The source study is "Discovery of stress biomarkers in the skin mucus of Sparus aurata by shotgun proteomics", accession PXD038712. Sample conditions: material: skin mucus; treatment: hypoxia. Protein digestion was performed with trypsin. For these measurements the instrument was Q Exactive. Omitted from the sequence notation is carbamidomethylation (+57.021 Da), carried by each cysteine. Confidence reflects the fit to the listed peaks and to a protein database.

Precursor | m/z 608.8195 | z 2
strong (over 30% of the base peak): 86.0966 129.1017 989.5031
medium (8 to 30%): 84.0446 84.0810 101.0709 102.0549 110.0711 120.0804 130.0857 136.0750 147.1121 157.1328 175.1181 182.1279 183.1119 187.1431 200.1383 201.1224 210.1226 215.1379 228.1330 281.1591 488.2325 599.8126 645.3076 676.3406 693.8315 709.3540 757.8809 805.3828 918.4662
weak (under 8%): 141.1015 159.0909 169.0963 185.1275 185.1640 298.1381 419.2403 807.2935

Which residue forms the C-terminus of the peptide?
Arginine (R)

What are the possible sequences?
QVALEQEMLR
Confidence: 0.99

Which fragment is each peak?
y1 175.1181
y3 419.2403
y5 676.3406
y6 805.3828
y7 918.4662
y8 989.5031
b2 228.1330
b2-H2O 210.1226
b3-H2O 281.1591
a1 101.0709
a2 200.1383
precursor-H2O^2+ 599.8126
int AL-CO 157.1328
int AL 185.1275
imm(E-H2O) 84.0446
imm(L/I) 86.0966
imm(E) 102.0549